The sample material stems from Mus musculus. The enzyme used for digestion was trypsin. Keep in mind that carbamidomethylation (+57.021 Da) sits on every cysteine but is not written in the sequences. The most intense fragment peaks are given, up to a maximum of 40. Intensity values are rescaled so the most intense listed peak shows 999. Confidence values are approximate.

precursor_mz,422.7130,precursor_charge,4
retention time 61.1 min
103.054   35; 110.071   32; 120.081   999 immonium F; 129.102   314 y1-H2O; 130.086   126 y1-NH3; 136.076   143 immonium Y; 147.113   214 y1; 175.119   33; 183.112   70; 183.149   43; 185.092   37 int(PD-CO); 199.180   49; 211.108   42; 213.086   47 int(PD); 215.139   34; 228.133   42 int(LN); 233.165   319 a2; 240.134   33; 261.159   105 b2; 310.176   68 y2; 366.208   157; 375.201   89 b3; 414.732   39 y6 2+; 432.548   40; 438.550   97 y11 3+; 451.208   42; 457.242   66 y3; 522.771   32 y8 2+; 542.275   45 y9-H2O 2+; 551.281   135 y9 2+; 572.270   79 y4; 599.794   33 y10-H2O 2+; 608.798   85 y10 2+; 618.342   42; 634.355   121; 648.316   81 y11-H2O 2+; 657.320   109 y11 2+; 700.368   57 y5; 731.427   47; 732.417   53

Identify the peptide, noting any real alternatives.
FLNPDGSEKKDFYK
P(correct): 0.99

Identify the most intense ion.
The peak at m/z 120.081 is the ion immonium F, which here means the immonium ion of phenylalanine.